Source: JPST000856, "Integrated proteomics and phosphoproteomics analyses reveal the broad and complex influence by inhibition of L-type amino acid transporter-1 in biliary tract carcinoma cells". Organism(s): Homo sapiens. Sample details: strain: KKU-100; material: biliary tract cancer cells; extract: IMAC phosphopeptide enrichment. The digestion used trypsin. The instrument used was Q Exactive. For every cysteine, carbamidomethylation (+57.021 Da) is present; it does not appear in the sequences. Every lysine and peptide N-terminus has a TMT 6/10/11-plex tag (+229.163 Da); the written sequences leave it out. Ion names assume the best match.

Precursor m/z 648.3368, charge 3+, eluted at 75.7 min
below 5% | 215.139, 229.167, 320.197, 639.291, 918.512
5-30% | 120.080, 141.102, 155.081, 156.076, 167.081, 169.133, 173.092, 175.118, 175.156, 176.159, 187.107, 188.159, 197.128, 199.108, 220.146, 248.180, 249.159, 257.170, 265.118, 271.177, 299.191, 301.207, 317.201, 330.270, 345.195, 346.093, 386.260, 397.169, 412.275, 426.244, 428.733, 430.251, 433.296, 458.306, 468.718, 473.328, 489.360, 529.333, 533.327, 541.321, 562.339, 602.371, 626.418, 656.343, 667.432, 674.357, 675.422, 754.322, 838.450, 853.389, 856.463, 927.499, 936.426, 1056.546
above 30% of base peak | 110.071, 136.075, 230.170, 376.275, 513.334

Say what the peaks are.
110.071	immonium H
136.075	immonium Y
155.081	int. TA-H2O
173.092	int. TA
230.170	tag ion
257.170	y2^2+
376.275	y1
397.169	b1
412.275	b2-H3PO4
513.334	y2
541.321	b3-H3PO4
626.418	y3
639.291	b3
656.343	b4-H3PO4
754.322	b4
853.389	b5
856.463	b6-H3PO4
927.499	b7-H3PO4
936.426	b6-H2O
1056.546	b8-H3PO4

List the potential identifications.
S(ph)LEDVTAEYIHK, probability 99%

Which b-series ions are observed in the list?
b1, b3, b4 and b5.